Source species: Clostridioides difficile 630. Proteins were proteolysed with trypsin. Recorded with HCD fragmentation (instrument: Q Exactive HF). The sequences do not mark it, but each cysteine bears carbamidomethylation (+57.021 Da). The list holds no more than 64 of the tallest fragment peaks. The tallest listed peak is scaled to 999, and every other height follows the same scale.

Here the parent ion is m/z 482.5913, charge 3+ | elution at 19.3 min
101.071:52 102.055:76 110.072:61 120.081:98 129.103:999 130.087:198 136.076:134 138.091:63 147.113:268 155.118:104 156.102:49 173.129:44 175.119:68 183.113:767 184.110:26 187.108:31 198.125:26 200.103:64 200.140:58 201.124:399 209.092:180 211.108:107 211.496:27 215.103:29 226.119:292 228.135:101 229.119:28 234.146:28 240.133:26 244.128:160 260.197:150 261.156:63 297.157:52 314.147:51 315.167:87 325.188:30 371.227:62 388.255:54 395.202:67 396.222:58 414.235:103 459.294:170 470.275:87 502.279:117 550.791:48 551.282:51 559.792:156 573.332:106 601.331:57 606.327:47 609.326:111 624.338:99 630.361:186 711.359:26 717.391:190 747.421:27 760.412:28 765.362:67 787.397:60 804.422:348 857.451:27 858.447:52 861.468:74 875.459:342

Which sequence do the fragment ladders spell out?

At charge 3+, a precursor m/z of 482.5913 gives a neutral mass of 1444.752 Da.

y ions: C-terminus first, starting mass water plus a proton (19.018):
y1 147.113: +128.095 = K
y2 260.197: +113.084 = L/I
y3 388.255: +128.058 = Q
y4 459.294: +71.039 = A
y5 573.332: +114.038 = N
y6 630.361: +57.029 = G
y7 717.391: +87.030 = S
y8 804.422: +87.031 = S
y9 875.459: +71.037 = A
Remainder from the last y ion to MH+: 570.30 = a gap (residues unknown)

Reading, N- to C-terminus: [570.30]ASSGNAQLK (unresolved stretches are given as masses). Any L could be I.

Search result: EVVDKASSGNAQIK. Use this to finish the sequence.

EVVDK accounts for the 570.30 gap (calc. 570.301).
Total: 1444.752 Da calculated, 1444.752 Da from the precursor.

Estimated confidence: 99%
Ions assigned: 129.103 is y1-H2O, 201.124 is a2, 804.422 is y8, 875.459 is y9, 147.113 is y1, 130.087 is y1-NH3, 717.391 is y7, 630.361 is y6, 459.294 is y4, 244.128 is internal DK, 559.792 is y11++, 260.197 is y2, 502.279 is y10++, 609.326 is y12++, 211.108 is b2-H2O, 573.332 is y5, 414.235 is internal VDKA, 624.338 is b6-H2O, 315.167 is internal DKA, 102.055 is a1, 200.103 is internal AQ, 371.227 is y3-NH3, 787.397 is y8-NH3, 200.140 is internal KA, 388.255 is y3, 101.071 is Imm-Q, 314.147 is internal NAQ, 551.282 is y11-NH3++, 550.791 is y11-H2O++, 187.108 is internal VD-CO, 215.103 is internal VD, 229.119 is b2, 857.451 is y9-H2O, 711.359 is b7-H2O